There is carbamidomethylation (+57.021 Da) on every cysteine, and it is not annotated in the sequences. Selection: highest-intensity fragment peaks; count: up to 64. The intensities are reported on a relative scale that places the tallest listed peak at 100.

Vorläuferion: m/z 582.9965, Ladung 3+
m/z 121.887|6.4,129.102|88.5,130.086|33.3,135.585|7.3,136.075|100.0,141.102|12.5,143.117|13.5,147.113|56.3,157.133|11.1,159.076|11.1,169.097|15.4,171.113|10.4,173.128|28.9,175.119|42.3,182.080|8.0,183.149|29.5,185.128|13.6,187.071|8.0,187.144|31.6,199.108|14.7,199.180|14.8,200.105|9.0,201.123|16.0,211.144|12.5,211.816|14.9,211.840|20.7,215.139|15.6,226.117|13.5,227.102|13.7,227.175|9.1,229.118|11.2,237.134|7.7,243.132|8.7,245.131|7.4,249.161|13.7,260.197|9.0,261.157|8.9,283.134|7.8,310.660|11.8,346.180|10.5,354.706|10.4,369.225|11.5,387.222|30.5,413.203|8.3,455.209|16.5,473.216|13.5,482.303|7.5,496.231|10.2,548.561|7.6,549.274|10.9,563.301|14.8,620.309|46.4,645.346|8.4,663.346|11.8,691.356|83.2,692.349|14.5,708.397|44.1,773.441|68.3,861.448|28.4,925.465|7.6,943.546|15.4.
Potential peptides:
1. HVSPAGAAIGLPLSDTLK | secure, 99%
Mods: none; Molecular formula: C78H131N21O24; Explained intensity: 46%; Backbone bonds with an ion: 10 of 17; Stretches of unproven order: H1-V2, S3-G6, P12-L13, S14-T16
Fragment matches:
m/z 121.887|6.4 [n/a],129.102|88.5 [y1-H2O+],130.086|33.3 [y1-NH3+],135.585|7.3 [n/a],136.075|100.0 [n/a],141.102|12.5 [n/a],143.117|13.5 [n/a],147.113|56.3 [y1+],157.133|11.1 [n/a],159.076|11.1 [n/a],169.097|15.4 [n/a],171.113|10.4 [n/a],173.128|28.9 [n/a],175.119|42.3 [n/a],182.080|8.0 [n/a],183.149|29.5 [n/a],185.128|13.6 [n/a],187.071|8.0 [n/a],187.144|31.6 [n/a],199.108|14.7 [n/a],199.180|14.8 [n/a],200.105|9.0 [internal AGA],201.123|16.0 [n/a],211.144|12.5 [n/a],211.816|14.9 [n/a],211.840|20.7 [n/a],215.139|15.6 [n/a],226.117|13.5 [internal PAG],227.102|13.7 [n/a],227.175|9.1 [n/a],229.118|11.2 [n/a],237.134|7.7 [b2+],243.132|8.7 [n/a],245.131|7.4 [n/a],249.161|13.7 [n/a],260.197|9.0 [y2+],261.157|8.9 [n/a],283.134|7.8 [n/a],310.660|11.8 [b7++],346.180|10.5 [b8++],354.706|10.4 [n/a],369.225|11.5 [n/a],387.222|30.5 [y7++],413.203|8.3 [internal PLSD],455.209|16.5 [n/a],473.216|13.5 [n/a],482.303|7.5 [n/a],496.231|10.2 [n/a],548.561|7.6 [n/a],549.274|10.9 [b6+],563.301|14.8 [y5+],620.309|46.4 [b7+],645.346|8.4 [n/a],663.346|11.8 [a8+],691.356|83.2 [b8+],692.349|14.5 [b8+ 13C],708.397|44.1 [n/a],773.441|68.3 [y7+],861.448|28.4 [b10+],925.465|7.6 [n/a],943.546|15.4 [y9+].

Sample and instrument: Sample details: organism: human gut metagenome; material: feces. Digest: trypsin. The mass spectrometer used for acquisition was Q Exactive HF.